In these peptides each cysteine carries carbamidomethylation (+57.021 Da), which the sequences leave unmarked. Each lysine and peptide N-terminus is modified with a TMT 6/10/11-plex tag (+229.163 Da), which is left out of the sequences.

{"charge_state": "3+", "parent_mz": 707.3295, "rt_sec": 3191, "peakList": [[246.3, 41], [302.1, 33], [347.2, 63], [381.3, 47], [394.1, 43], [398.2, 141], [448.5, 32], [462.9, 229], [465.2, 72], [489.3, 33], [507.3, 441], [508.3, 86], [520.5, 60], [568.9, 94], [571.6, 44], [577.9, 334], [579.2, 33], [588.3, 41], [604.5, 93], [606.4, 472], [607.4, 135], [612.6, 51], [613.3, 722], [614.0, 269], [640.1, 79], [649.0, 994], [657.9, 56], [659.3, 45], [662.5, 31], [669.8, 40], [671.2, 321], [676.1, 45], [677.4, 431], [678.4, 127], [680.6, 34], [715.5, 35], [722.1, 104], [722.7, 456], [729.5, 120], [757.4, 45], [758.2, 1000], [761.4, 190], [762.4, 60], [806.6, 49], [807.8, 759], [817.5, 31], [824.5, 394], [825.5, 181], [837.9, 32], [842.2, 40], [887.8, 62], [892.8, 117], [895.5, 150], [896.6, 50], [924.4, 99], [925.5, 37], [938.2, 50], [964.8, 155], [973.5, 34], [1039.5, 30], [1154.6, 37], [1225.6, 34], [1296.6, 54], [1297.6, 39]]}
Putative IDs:
  ACTQAYDDAAFAVCTAR | confident
Modified residues: only the fixed ones; Calculated monoisotopic mass: 2118.9666 Da; Matched intensity: 78%; Cleavages seen: 12 of 16; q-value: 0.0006; Organism: Pelagomonas calceolata
Matched peaks: 246.3 -> y2 | 347.2 -> y3 | 448.5 -> y8^2+ | 462.9 -> b6^2+ | 489.3 -> y4-18 | 507.3 -> y4 | 508.3 -> y4 M+1 | 568.9 -> b8-18^2+ | 577.9 -> b8^2+ | 588.3 -> y5-18 | 604.5 -> b9-18^2+ | 606.4 -> y5 | 607.4 -> y5 M+1 | 613.3 -> b9^2+ | 649.0 -> b10^2+ | 659.3 -> y6-18 | 677.4 -> y6 | 678.4 -> y6 M+1 | 680.6 -> y12^2+ | 722.7 -> b11^2+ | 758.2 -> b12^2+ | 761.4 -> b5 | 762.4 -> b5 M+1 | 807.8 -> b13^2+ | 824.5 -> y7 | 825.5 -> y7 M+1 | 895.5 -> y8 | 896.6 -> y8 M+1 | 924.4 -> b6 | 925.5 -> b6 M+1 | 973.5 -> b16^2+ | 1039.5 -> b7 | 1154.6 -> b8 | 1225.6 -> b9 | 1296.6 -> b10 | 1297.6 -> b10 M+1

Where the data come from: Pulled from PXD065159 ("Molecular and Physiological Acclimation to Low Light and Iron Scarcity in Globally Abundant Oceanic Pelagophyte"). This one is from Pelagomonas calceolata. Sample conditions: strain: CCMP1756; material: cells; medium: Aquil synthetic seawater; mixed conditions: iron replete, deplete and resupply at high and low light, day and night, plus pooled reference; fraction: 4. The digestion used trypsin. Mass spectrometer: LTQ Orbitrap Velos. Fragmentation method: CID. Fragment tolerance: 0.5 m/z.